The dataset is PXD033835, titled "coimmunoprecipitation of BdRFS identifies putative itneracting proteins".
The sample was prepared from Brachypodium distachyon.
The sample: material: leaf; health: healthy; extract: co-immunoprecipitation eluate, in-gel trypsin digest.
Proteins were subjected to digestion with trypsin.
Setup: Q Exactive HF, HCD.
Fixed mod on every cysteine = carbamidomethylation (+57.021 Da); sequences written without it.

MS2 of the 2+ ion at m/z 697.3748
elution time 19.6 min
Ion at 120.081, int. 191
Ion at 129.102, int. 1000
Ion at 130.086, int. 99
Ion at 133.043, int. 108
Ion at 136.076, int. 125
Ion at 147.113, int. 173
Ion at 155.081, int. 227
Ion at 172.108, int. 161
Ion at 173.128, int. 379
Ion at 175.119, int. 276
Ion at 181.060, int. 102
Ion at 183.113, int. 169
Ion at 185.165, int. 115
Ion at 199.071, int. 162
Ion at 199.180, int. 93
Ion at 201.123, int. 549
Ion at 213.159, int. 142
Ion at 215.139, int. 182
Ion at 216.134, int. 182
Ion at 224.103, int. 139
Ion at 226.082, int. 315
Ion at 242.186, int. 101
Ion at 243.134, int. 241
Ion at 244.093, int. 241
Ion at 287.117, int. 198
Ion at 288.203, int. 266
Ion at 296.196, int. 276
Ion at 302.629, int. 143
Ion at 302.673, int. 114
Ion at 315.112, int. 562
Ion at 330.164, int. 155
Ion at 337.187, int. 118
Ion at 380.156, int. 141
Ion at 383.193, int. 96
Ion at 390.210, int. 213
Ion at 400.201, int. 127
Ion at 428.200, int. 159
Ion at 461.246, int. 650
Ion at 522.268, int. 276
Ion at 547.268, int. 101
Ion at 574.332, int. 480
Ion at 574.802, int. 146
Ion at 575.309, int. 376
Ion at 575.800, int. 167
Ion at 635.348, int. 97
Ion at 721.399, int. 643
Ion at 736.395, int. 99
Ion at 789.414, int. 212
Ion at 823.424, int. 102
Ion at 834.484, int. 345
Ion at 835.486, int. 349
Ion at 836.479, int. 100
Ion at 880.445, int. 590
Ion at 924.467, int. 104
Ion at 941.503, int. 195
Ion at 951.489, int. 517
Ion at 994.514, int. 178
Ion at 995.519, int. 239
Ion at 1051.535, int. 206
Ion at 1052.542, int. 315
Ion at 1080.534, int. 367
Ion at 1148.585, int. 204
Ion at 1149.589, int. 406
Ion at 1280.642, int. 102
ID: ISIEAGSTLGW[+3.9949]QK
Reliability: fair, 80%
Observed mass: 1392.735 Da
Peaks accounted for:
Ion at 120.081, int. 191 none
Ion at 129.102, int. 1000 y1-H2O
Ion at 130.086, int. 99 y1-NH3
Ion at 133.043, int. 108 none
Ion at 136.076, int. 125 none
Ion at 147.113, int. 173 y1
Ion at 155.081, int. 227 none
Ion at 172.108, int. 161 none
Ion at 173.128, int. 379 a2
Ion at 175.119, int. 276 none
Ion at 181.060, int. 102 none
Ion at 183.113, int. 169 b2-H2O
Ion at 185.165, int. 115 none
Ion at 199.071, int. 162 none
Ion at 199.180, int. 93 none
Ion at 201.123, int. 549 b2
Ion at 213.159, int. 142 none
Ion at 215.139, int. 182 none
Ion at 216.134, int. 182 none
Ion at 224.103, int. 139 none
Ion at 226.082, int. 315 none
Ion at 242.186, int. 101 none
Ion at 243.134, int. 241 none
Ion at 244.093, int. 241 none
Ion at 287.117, int. 198 none
Ion at 288.203, int. 266 none
Ion at 296.196, int. 276 b3-H2O
Ion at 302.629, int. 143 none
Ion at 302.673, int. 114 none
Ion at 315.112, int. 562 none
Ion at 330.164, int. 155 internal SIE
Ion at 337.187, int. 118 none
Ion at 380.156, int. 141 none
Ion at 383.193, int. 96 none
Ion at 390.210, int. 213 none
Ion at 400.201, int. 127 none
Ion at 428.200, int. 159 none
Ion at 461.246, int. 650 none
Ion at 522.268, int. 276 y4
Ion at 547.268, int. 101 none
Ion at 574.332, int. 480 none
Ion at 574.802, int. 146 none
Ion at 575.309, int. 376 none
Ion at 575.800, int. 167 none
Ion at 635.348, int. 97 y5
Ion at 721.399, int. 643 none
Ion at 736.395, int. 99 y6
Ion at 789.414, int. 212 none
Ion at 823.424, int. 102 y7
Ion at 834.484, int. 345 none
Ion at 835.486, int. 349 none
Ion at 836.479, int. 100 none
Ion at 880.445, int. 590 y8
Ion at 924.467, int. 104 none
Ion at 941.503, int. 195 none
Ion at 951.489, int. 517 y9
Ion at 994.514, int. 178 none
Ion at 995.519, int. 239 none
Ion at 1051.535, int. 206 none
Ion at 1052.542, int. 315 none
Ion at 1080.534, int. 367 y10
Ion at 1148.585, int. 204 none
Ion at 1149.589, int. 406 none
Ion at 1280.642, int. 102 y12